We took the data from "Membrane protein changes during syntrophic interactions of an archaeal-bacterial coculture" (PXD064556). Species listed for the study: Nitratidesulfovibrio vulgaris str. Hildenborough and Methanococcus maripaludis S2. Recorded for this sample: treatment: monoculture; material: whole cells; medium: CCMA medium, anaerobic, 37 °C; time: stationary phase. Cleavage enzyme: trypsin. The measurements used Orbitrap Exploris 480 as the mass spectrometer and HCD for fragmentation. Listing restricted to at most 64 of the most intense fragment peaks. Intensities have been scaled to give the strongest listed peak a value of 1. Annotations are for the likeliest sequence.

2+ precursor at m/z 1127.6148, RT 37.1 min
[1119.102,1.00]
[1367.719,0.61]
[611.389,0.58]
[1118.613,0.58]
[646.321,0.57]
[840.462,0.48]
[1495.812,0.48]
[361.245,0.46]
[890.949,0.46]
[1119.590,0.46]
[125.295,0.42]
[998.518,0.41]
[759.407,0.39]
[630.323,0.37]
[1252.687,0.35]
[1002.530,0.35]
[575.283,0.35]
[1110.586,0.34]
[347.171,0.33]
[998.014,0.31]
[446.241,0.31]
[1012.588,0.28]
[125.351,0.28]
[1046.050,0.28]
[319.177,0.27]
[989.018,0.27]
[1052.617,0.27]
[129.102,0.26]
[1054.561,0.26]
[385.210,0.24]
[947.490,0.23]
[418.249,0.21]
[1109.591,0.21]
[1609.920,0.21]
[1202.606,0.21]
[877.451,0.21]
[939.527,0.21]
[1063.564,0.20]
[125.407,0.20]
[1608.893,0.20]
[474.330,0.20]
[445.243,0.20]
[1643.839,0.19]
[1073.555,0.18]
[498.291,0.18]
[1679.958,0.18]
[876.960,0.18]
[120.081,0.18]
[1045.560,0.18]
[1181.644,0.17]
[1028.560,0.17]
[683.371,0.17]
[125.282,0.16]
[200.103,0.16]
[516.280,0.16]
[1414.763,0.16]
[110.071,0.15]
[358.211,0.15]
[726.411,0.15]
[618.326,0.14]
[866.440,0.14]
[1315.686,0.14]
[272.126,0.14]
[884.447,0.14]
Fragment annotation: precursor-NH3++ = 1119.102 | y12+ = 1367.719 | y5+ = 611.389 | precursor-H2O++ = 1118.613 | b7+ = 646.321 | y7+ = 840.462 | y13+ = 1495.812 | y3+ = 361.245 | b17++ = 890.949 | b19++ M+1 = 998.518 | b8+ = 759.407 | y11+ = 1252.687 | b10+ = 1002.530 | b6+ = 575.283 | b4+ = 347.171 | b19++ = 998.014 | b5+ = 446.241 | b20-NH3++ = 1046.050 | a4+ = 319.177 | b19-H2O++ = 989.018 | y9+ = 1052.617 | y1-H2O+ = 129.102 | b20++ = 1054.561 | b18++ = 947.490 | a5+ = 418.249 | b12+ = 1202.606 | y8+ = 939.527 | y14+ = 1608.893 | y4+ = 474.330 | b16+ = 1643.839 | b11+ = 1073.555 | y15+ = 1679.958 | Imm-F = 120.081 | b20-H2O++ = 1045.560 | y10+ = 1181.644 | b3+ = 200.103 | b14+ = 1414.763 | Imm-H = 110.071 | y6+ = 726.411 | y11-NH3++ = 618.326 | b13+ = 1315.686
Call: AGAFVEALKDAELVNDHITLK (99%)
Mods: none; Calculated mass: 2253.2005 Da; Precursor error: +6.5 ppm; Matched intensity: 71%; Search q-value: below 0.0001; Protein: DNA polymerase sliding clamp (pcn, Q6LWJ8); Protein positions: 136-156; Organism: Methanococcus maripaludis